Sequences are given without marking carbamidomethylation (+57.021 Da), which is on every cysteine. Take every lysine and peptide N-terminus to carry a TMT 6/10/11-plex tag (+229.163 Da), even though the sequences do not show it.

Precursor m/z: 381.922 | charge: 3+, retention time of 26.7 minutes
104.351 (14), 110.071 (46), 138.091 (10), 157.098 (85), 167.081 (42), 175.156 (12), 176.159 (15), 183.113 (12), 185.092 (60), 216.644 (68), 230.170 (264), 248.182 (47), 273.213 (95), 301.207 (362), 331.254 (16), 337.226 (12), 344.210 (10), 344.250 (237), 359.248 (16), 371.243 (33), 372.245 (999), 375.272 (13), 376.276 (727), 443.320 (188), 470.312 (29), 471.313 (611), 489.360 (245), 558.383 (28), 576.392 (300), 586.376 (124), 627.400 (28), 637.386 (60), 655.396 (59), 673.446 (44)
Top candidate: AAVPSIK [99%]
Elemental formula: C47[13C]8H96N10[15N]2O13; Monoisotopic mass: 1142.7429 Da; Explained intensity: 91%; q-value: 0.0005; Protein: Phosphoglycerate kinase 1 (PGK1, P00558); Protein positions: 42-48; Species: Homo sapiens; Observed mass: 1142.744 Da; Stretches of unproven order: none
Matched peaks: internal PS-CO (157.098), internal PS-H2O (167.081), internal PS (185.092), intact tag (230.170), a1 (273.213), b1 (301.207), y4²⁺ (337.226), a2 (344.250), y1-NH3 (359.248), b2 (372.245), y1 (376.276), a3 (443.320), b3 (471.313), y2 (489.360), y3-H2O (558.383), y3 (576.392), a5 (627.400), b5-H2O (637.386), b5 (655.396), y4 (673.446)

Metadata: Species sampled: Homo sapiens. Recorded for this sample: run type: fraction series; material: synovial tissue; mixed groups: rheumatoid arthritis pools and osteoarthritis pools; extract: high pH reversed-phase peptide fraction. Protein cleavage by trypsin. Acquisition: HCD on Q Exactive.